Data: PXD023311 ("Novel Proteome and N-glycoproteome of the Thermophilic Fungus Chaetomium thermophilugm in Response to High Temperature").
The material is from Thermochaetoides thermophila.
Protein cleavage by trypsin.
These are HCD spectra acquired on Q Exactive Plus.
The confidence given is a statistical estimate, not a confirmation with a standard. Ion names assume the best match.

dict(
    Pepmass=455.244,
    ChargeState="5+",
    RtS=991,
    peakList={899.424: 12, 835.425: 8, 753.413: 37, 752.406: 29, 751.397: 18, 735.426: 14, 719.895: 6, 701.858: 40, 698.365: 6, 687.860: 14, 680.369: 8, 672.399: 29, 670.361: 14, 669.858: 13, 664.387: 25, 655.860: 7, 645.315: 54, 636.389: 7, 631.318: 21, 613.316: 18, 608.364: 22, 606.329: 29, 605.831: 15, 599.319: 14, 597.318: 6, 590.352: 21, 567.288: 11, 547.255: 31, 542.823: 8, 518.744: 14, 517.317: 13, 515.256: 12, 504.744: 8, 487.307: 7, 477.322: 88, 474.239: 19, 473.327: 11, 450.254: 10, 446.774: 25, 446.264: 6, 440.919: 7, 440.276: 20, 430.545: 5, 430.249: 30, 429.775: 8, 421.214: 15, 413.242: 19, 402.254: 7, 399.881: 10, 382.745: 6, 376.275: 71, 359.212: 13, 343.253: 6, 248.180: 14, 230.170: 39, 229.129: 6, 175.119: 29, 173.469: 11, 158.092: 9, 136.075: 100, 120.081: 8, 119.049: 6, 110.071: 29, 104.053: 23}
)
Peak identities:
376.275: y(1) +K(tmt)
477.322: y(2) +T
608.364: y(3) +M
590.352: y(8)^2+
359.212: b(1) +(tmt)-E
430.249: b(2) +A
899.424: b(7)
518.744: b(8)^2+ +H
547.255: b(9)^2+ +G
645.315: b(11)^2+ +PV
430.545: b(11)^3+
701.858: b(12)^2+ +L
751.397: b(13)^2+ +V
753.413: y(4)-H2O
698.365: b(6)-CH4SO
835.425: b(7)-CH4SO
402.254: a(2)
104.053: imm. M
110.071: imm. H
136.075: imm. Y
230.170: intact tag
Assignment: (tmt)-EAM(ox)GGAHHGPVLVYMTK(tmt) 99%
Mods: a TMT 6/10/11-plex tag on the N-terminus, oxidation on M3 and a TMT 6/10/11-plex tag on K17
Molecular formula: C95[13C]8H164N24[15N]2O27S2
Calculated mass: 2271.1910 Da
Share of listed intensity explained: 54%
Cleavages seen: 11 of 16
Taxon: Chaetomium thermophilum
Observed mass: 2271.184 Da
Order not shown by the fragments: M3-H7, P10-V11